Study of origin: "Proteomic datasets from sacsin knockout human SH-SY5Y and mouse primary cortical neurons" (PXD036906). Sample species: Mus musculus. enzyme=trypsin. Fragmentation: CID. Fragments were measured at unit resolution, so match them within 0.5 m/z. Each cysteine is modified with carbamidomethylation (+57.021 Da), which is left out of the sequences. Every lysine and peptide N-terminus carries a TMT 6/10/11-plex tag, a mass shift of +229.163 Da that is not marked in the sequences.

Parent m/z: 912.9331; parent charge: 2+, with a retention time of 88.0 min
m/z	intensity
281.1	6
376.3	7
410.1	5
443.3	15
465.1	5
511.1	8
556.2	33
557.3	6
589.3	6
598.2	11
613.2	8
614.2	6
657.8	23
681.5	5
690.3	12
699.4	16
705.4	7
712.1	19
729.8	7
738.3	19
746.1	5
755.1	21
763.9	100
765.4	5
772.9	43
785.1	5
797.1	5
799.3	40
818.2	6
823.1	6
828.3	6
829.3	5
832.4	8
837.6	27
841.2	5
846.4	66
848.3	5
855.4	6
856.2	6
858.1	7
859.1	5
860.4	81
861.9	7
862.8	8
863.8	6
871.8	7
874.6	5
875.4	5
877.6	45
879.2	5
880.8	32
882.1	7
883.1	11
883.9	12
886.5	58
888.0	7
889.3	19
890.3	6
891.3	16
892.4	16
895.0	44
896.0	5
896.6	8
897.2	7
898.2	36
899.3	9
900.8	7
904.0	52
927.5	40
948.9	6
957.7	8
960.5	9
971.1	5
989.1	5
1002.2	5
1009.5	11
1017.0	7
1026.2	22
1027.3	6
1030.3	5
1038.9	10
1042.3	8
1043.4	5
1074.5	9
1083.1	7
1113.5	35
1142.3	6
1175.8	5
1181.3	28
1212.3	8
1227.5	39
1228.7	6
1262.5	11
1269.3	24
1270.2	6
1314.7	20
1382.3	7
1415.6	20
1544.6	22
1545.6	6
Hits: {"NVLGWQDANSTEFD": "secure"}
Elemental formula: C77[13C]4H118N19[15N]O28; Theoretical neutral mass: 1823.8529 Da; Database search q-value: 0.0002; Protein's organism: Mus musculus; Neutral mass: 1823.852 Da; Specificity: one end was not made by the enzyme; Stretches of unproven order: N1-V2, F13-D14
Explained peaks: 281.1 [y2]; 410.1 [y3]; 511.1 [y4]; 598.2 [y5]; 712.1 [y6]; 898.2 [y8]; 1026.2 [y9]; 1212.3 [y10]; 1269.3 [y11]; 443.3 [b2]; 556.2 [b3]; 613.2 [b4]; 799.3 [b5]; 927.5 [b6]; 1042.3 [b7]; 1113.5 [b8]; 1227.5 [b9]; 1314.7 [b10]; 1415.6 [b11]; 1544.6 [b12]; 904.0 [p-H2O++]; 557.3 [b3 M+1]; 899.3 [y8 M+1]; 1027.3 [y9 M+1]; 1043.4 [b7 M+1]; 1270.2 [y11 M+1]; 1545.6 [b12 M+1]